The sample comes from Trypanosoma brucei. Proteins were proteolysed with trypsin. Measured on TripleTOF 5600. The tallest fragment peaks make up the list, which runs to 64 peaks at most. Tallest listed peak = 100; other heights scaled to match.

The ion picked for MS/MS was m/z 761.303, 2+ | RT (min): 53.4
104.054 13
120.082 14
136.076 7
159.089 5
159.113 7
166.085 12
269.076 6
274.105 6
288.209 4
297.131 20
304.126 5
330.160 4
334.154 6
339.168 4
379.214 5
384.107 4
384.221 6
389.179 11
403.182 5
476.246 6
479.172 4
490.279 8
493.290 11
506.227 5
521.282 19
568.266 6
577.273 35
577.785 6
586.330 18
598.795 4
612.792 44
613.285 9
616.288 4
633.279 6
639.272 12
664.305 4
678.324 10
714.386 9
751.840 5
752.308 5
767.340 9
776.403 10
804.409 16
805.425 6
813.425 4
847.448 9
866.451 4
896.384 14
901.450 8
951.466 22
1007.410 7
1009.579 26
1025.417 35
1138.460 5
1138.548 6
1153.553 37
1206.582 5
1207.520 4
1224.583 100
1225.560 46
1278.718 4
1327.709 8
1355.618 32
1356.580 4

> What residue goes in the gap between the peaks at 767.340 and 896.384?
The interval measures 129.044 and matches glutamate (E), residue mass 129.043.

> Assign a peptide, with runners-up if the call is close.
* FC[Methylthio]SIEEQC[Methylthio]AMLR: 99%

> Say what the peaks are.
immonium M 104.054, immonium F 120.082, a2 269.076, y2 288.209, b3 384.107, b4-H2O 479.172, y4 490.279, y10²⁺ 613.285, y5 639.272, p-H2O²⁺ 752.308, y6 767.340, y7 896.384, y8-H2O 1007.410, y8 1025.417, y9 1138.548, y10-H2O 1207.520, y10 1225.560, y11-H2O 1356.580
Probably co-isolated: AALQHPWFSDAMF [z=2] - y1 166.085, y2 297.131, b4 384.221, b5 521.282, b7 804.409, b10 1153.553, b11 1224.583, b12 1355.618